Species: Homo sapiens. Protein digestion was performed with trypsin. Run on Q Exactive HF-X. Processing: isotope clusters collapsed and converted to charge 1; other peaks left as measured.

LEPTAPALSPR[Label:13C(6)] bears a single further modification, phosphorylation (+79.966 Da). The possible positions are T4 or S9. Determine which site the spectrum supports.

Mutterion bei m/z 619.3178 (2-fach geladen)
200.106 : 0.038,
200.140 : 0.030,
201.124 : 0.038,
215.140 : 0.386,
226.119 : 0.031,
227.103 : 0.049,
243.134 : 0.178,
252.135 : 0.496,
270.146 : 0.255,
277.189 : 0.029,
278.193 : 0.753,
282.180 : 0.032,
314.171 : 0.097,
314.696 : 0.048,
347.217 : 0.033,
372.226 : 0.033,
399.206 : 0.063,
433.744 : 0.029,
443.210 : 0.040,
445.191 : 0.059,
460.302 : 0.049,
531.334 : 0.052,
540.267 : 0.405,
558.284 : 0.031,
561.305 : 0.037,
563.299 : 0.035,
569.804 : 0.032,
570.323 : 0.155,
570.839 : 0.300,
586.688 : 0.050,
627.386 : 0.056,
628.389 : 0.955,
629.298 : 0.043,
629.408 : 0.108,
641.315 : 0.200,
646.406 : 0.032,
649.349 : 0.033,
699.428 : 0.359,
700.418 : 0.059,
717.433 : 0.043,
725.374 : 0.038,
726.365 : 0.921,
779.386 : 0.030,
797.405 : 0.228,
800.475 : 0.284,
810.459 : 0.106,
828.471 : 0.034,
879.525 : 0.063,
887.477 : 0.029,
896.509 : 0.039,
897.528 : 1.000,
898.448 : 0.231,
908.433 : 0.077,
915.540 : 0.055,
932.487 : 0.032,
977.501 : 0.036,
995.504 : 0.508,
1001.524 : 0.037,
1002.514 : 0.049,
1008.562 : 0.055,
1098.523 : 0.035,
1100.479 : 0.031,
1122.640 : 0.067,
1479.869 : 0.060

S9 is the modified position, so the peptide reads LEPTAPALS[Phospho]PR[Label:13C(6)]. Looking at y7++ at 399.206, y6+ at 726.365 and y7+ at 797.405, the match is with S9, not with T4.

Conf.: 99%
What each peak is: 215.140 [a2+] | 227.103 [int EP] | 243.134 [b2+] | 252.135 [int PTA-H2O] | 270.146 [int PTA] | 278.193 [y2+] | 282.180 [int PAL] | 314.696 [y6-H3PO4++] | 347.217 [y3-H3PO4+] | 399.206 [y7++] | 445.191 [y3+] | 460.302 [y4-H3PO4+] | 531.334 [y5-H3PO4+] | 540.267 [y4-H2O+] | 628.389 [y6-H3PO4+] | 699.428 [y7-H3PO4+] | 726.365 [y6+] | 779.386 [y7-H2O+] | 797.405 [y7+] | 800.475 [y8-H3PO4+] | 897.528 [y9-H3PO4+] | 898.448 [y8+] | 977.501 [y9-H2O+] | 995.504 [y9+]